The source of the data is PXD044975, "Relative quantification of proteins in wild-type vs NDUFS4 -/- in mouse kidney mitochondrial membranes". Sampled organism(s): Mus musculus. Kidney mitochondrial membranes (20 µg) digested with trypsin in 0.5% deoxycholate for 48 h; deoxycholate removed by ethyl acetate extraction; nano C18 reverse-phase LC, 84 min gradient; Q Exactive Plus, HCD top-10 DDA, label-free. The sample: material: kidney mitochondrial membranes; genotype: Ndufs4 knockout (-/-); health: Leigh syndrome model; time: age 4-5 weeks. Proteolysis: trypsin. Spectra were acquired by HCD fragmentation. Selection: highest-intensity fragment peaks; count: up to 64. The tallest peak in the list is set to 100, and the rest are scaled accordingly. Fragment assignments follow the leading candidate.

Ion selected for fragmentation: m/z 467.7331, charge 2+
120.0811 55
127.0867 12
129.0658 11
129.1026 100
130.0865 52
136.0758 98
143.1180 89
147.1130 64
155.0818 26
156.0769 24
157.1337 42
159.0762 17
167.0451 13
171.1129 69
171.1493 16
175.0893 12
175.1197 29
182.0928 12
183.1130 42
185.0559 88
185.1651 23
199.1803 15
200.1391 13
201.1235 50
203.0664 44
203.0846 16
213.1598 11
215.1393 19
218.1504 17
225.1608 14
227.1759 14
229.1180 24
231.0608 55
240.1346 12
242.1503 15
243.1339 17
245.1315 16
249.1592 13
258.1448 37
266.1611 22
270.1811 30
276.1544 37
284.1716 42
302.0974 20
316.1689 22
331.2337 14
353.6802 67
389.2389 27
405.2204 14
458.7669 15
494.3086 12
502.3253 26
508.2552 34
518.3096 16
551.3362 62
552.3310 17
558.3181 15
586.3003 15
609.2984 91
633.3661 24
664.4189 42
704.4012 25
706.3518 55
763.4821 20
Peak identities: y1+ +K (147.1130), y2+ +E (276.1544), y3+ +I (389.2389), y4+ +L (502.3253), y5+ +M (633.3661), y6+ +A (704.4012), b2+ +DD (231.0608), b3+ +A (302.0974), y1-H2O+ (129.1026), y1-NH3+ (130.0865), y2-H2O+ (258.1448), a2+ (203.0664)
Peptide candidates:
1) DDAMLIEK [0.99]
Mods: none
Elemental formula: C39H67N9O15S
Precursor mass error: +4.2 ppm
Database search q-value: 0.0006
Organism: Mus musculus
Termini: one end was not made by the enzyme
Order taken from the database: none